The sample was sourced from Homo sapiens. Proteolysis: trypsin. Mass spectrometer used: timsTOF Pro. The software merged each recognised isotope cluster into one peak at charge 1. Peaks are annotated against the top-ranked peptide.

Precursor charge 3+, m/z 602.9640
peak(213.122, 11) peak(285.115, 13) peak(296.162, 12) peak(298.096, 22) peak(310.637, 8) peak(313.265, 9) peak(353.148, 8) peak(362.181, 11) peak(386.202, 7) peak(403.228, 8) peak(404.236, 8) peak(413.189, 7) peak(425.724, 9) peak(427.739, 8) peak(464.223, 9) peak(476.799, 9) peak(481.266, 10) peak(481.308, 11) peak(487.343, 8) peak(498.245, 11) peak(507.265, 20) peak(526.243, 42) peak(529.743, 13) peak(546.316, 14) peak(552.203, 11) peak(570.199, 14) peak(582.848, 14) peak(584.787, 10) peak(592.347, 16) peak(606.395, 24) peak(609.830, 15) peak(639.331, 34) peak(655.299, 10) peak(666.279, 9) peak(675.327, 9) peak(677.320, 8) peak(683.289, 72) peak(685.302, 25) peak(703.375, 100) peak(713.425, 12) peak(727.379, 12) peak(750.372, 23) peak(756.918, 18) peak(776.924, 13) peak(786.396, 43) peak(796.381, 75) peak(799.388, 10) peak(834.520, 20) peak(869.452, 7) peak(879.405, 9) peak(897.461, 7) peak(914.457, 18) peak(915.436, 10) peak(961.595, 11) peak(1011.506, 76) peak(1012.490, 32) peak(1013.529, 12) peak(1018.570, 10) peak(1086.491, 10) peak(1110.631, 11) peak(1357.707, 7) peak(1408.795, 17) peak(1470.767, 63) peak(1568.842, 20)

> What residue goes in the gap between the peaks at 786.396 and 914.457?
It works out to 128.061, which fits glutamine (Q) (residue mass 128.059).

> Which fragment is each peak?
1011.506: y8, 796.381: b7, 683.289: b6, 786.396: y6, 526.243: y4, 639.331: y5, 298.096: b2, 914.457: y7, 570.199: b5, 552.203: b5-18, 584.787: b10^2, 655.299: a6, 666.279: b6-17, 386.202: internal GNTL

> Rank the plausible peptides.
C[Carbamidomethyl]HGNTLLPQFLGMYR
Confidence: 99%
Competing matches: none

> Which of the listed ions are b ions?
b2, b5, b6, b7 and b10.

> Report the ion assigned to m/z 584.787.
The signal at m/z 584.787 is annotated b10^2: the first 10 residues (CHGNTLLPQF), charge 2+.